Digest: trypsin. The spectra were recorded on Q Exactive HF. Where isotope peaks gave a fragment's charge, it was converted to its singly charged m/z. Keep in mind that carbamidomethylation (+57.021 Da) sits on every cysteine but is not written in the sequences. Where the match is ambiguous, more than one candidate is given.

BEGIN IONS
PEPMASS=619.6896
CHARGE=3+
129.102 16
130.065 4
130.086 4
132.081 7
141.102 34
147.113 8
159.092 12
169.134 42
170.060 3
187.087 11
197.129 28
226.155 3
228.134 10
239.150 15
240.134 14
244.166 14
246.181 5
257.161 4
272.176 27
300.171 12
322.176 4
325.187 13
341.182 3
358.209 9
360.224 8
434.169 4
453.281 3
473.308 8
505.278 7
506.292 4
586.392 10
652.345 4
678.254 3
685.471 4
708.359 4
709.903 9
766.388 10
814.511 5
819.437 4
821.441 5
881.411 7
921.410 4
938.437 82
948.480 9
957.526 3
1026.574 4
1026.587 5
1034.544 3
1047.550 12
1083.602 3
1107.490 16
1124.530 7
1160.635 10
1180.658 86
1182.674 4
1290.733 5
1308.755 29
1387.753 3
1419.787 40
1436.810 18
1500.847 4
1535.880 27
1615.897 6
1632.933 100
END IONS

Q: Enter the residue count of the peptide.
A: 17 residues in total.

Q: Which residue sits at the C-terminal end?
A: Residue: lysine (K).

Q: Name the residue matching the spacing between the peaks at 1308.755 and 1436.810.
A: The residue mass of glutamine (Q) is 128.059, which matches the gap of 128.055.

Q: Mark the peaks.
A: 129.10: y1-H2O | 130.09: y1-NH3 | 147.11: y1 | 197.13: a2 | 226.16: KP internal | 228.13: VQ internal | 246.18: y2 | 257.16: QK internal | 322.18: b3 | 325.19: PVQ internal | 360.22: y3 | 453.28: PVQK internal | 473.31: y4 | 505.28: y9-NH3²⁺ | 586.39: y5 | 709.90: y13-H2O²⁺ | 814.51: y7 | 1026.59: y9 | 1083.60: y10 | 1180.66: y11 | 1290.73: y12-H2O | 1308.76: y12 | 1419.79: y13-NH3 | 1436.81: y13 | 1535.88: y14 | 1615.90: y15-NH3 | 1632.93: y15

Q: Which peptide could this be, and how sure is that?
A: {"[-17.0265]-QIPVQKPGPDEVLINVK": "near certain"}

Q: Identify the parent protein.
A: alcohol dehydrogenase (SMACR_02442, A0A8S8ZTK0), residues 26 to 42.

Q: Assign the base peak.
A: mz=1632.933; ion=y15; description=the last 15 residues (PVQKPGPDEVLINVK), charge 1+